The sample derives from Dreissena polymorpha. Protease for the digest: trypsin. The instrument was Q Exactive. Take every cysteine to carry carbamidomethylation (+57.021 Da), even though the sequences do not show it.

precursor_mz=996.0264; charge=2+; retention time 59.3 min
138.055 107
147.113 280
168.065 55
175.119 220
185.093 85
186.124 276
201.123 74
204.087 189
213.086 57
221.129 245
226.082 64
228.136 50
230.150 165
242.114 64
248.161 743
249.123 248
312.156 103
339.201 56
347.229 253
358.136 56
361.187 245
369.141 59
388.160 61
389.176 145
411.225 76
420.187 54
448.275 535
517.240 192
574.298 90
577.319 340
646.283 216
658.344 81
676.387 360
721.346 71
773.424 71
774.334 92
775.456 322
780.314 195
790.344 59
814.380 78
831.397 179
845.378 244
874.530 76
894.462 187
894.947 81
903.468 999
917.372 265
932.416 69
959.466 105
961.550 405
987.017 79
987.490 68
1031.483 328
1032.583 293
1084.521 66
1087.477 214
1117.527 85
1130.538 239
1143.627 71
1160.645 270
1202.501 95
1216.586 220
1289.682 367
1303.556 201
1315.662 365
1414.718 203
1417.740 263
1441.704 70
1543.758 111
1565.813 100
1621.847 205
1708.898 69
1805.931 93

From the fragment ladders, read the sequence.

At charge 2+, a precursor m/z of 996.0264 gives a neutral mass of 1990.038 Da.

With water plus a proton (19.018) as the starting point, the y ladder from the C-terminus reads:
y1 147.113: +128.095 = K
y2 248.161: +101.048 = T
y3 347.229: +99.068 = V
y4 448.275: +101.046 = T
y5 577.319: +129.044 = E
y6 676.387: +99.068 = V
y7 775.456: +99.069 = V
y8 874.530: +99.074 = V
y9 961.550: +87.020 = S
y10 1032.583: +71.033 = A
y11 1160.645: +128.062 = Q
y12 1289.682: +129.037 = E
y13 1417.740: +128.058 = Q
y15 1621.847: +204.107 = maybe F + G; order not shown
y16 1708.898: +87.051 = S
y17 1805.931: +97.033 = P
From the last y ion to the whole peptide (MH+): 185.11 = maybe G + K; order not shown

In the b series, reading runs from the N-terminus and begins at a proton (1.007):
b2 186.124: +185.117 = maybe G + K; order not shown
b 574.298: +388.174 = residues left unassigned
b 831.397: +257.099 = maybe A + W, or C(+57.02) + P, or E + Q; order not shown
b 959.466: +128.069 = Q
b 1117.527: +158.061 = maybe A + S, or G + T; order not shown
b 1216.586: +99.059 = V
b 1315.662: +99.076 = V
b 1414.718: +99.056 = V
b 1543.758: +129.040 = E

So far the sequence reads <gap 185.117>PS<gap 204.107>QEQASVVVETVTK, with masses in place of the unread parts.

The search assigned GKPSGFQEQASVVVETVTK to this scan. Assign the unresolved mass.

Gap 185.117 -> GK (185.116)
Gap 204.107 -> GF (204.090)
The peptide's calculated mass is 1990.037 Da.

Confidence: firm, 99%
Fragment assignments:
y_1	147.113
y_2	248.161
y_3	347.229
y_4	448.275
y_5	577.319
y_6	676.387
y_7	775.456
y_8	874.530
y_9	961.550
y_10	1032.583
y_11	1160.645
y_12	1289.682
y_13	1417.740
y_15	1621.847
y_16	1708.898
y_17	1805.931
y_17^2	903.468
b_2	186.124
b_6	574.298
b_8	831.397
b_9	959.466
b_11	1117.527
b_12	1216.586
b_13	1315.662
b_13^2	658.344
b_14	1414.718
b_15	1543.758
y_2-H2O	230.150
y_11-NH3	1143.627
y_17-H2O^2	894.462
y_17-NH3^2	894.947
b_8-NH3	814.380
p-H2O^2	987.017
internal PS	185.093
internal TV	201.123
internal PSG	242.114
internal SGFQ	420.187
internal PSGFQ	517.240
internal PSGFQE	646.283